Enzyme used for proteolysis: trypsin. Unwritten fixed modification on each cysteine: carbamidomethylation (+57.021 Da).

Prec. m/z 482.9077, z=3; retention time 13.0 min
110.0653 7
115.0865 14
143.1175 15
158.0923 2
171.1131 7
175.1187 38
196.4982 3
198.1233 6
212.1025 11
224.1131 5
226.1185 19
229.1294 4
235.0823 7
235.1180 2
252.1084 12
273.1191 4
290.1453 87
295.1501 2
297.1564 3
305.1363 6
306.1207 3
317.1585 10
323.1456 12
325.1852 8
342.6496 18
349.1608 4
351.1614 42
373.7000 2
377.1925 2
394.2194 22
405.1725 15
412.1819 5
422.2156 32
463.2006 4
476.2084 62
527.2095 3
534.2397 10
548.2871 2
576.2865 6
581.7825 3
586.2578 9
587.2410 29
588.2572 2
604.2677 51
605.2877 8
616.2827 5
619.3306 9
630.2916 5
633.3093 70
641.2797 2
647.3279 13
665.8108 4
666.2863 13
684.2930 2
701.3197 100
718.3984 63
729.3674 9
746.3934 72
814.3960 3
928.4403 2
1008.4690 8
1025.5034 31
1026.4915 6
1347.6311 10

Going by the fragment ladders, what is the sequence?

Precursor neutral mass is 1445.701 Da (m/z 482.9077, charge state 3+).

y series, read from the C-terminus, starting from water plus a proton (19.018):
y1 175.1187: +156.1009 = R
y2 290.1453: +115.0266 = D
y3 405.1725: +115.0272 = D
y4 476.2084: +71.0359 = A
y5 604.2677: +128.0593 = Q
y6 701.3197: +97.0520 = P
y7 814.3960: +113.0763 = L/I
y8 928.4403: +114.0443 = N
y9 1025.5034: +97.0631 = P
y? 1347.6311: +322.1277 = residues not identified by this step
Taking the last y ion from MH+ leaves 99.08 = V

b ions read from the N-terminal end; the starting point is a proton (1.007):
b2 171.1131: +170.1058 = a gap, perhaps A + V, or G + L/I
b4 422.2156: +251.1025 = a gap, perhaps H + N
b6 633.3093: +211.0937 = a gap, perhaps N + P
b7 746.3934: +113.0841 = L/I

Across the two ladders, b 171.1131 to the complement of y 1347.6311: 71.03 = A

Putting the steps together: VA<gap 251.1025>PNLPQADDR. This is not a full sequence. Leu and Ile weigh the same, so both are written L.

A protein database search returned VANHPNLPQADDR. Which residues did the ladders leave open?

The gap of 251.1025 is NH, calculated 251.102.
Calculated mass 1445.701 Da; observed 1445.701 Da.

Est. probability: 0.99
Annotation:
175.1187 → y1
290.1453 → y2
405.1725 → y3
476.2084 → y4
604.2677 → y5
701.3197 → y6
351.1614 → y6++
814.3960 → y7
928.4403 → y8
1025.5034 → y9
581.7825 → y10++
1347.6311 → y12
171.1131 → b2
422.2156 → b4
633.3093 → b6
317.1585 → b6++
746.3934 → b7
373.7000 → b7++
158.0923 → y1-NH3
273.1191 → y2-NH3
586.2578 → y5-H2O
587.2410 → y5-NH3
684.2930 → y6-NH3
342.6496 → y6-NH3++
1008.4690 → y9-NH3
630.2916 → y11-NH3++
665.8108 → y12-NH3++
616.2827 → b6-NH3
729.3674 → b7-NH3
143.1175 → a2
394.2194 → a4
718.3984 → a7
198.1233 → internal PQ-CO
212.1025 → internal PN
224.1131 → internal NH-CO
226.1185 → internal PQ
235.1180 → internal HP
252.1084 → internal NH
297.1564 → internal PQA
323.1456 → internal ANH
325.1852 → internal PNL
349.1608 → internal NHP
412.1819 → internal PQAD
463.2006 → internal NHPN
527.2095 → internal PQADD